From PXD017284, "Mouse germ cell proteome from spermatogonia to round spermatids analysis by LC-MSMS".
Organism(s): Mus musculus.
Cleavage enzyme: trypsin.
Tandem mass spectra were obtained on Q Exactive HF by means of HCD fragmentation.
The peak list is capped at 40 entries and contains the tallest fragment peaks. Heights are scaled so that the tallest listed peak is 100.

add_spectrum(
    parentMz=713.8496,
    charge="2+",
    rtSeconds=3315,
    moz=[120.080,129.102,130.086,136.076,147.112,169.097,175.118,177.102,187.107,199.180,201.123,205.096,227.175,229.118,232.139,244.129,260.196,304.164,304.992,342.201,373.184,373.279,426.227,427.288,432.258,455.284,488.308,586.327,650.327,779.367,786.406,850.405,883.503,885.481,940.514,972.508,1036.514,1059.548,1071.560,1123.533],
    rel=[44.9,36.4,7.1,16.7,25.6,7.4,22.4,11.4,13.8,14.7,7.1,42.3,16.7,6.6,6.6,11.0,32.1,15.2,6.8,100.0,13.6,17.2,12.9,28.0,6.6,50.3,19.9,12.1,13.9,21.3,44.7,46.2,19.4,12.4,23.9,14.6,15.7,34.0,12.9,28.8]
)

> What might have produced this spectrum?
FGVSSVAEAM[Oxidation]SLGR, 99%

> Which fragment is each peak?
175.118 = y1, 232.139 = y2, 432.258 = y4, 650.327 = y6, 779.367 = y7, 850.405 = y8, 1036.514 = y10, 1123.533 = y11, 205.096 = b2, 304.164 = b3, 586.327 = y6-CH4SO, 786.406 = y8-CH4SO, 885.481 = y9-CH4SO, 972.508 = y10-CH4SO, 373.184 = b4-H2O, 177.102 = a2, 244.129 = GVS internal, 120.080 = immonium F

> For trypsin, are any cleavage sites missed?
Missed sites: 0.

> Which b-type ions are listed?
b2 and b3.

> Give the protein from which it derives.
DNA polymerase delta catalytic subunit (Pold1, P52431), residues 761 to 774.

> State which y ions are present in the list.
y1, y2, y4, y6, y7, y8, y10 and y11.